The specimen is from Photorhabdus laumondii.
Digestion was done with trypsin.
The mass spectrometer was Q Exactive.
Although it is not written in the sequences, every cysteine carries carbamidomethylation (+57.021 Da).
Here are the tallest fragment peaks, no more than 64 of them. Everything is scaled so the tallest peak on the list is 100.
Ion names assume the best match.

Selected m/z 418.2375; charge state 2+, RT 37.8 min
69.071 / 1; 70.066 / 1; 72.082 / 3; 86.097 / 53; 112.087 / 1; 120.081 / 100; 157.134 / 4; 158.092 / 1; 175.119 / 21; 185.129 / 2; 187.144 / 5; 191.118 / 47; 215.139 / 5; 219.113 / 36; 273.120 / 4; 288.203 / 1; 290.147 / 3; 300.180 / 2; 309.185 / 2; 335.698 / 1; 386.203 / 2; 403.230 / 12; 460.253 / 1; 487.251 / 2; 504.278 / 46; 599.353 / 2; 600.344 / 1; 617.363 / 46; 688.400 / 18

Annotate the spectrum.
120.081 → Imm-F
86.097 → Imm-L/I
191.118 → a2
617.363 → y5
504.278 → y4
219.113 → b2
175.119 → y1
688.400 → y6
403.230 → y3
187.144 → int IT-CO
215.139 → int IT
273.120 → y2-NH3
157.134 → int AI-CO
290.147 → y2
309.185 → y5++
185.129 → int AI
487.251 → y4-NH3
599.353 → y5-H2O
386.203 → y3-NH3
300.180 → y5-H2O++
335.698 → y6-H2O++
112.087 → Imm-R-NH3
158.092 → y1-NH3

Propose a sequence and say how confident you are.
FAITLDR
Reliability: 0.99

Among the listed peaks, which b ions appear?
b2.

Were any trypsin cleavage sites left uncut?
Missed cleavages: none.

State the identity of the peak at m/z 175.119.
That peak, m/z 175.119, is y1: the last residue (R), charge 1+.

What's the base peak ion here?
That's Imm-F at m/z 120.081, in other words the immonium ion of phenylalanine.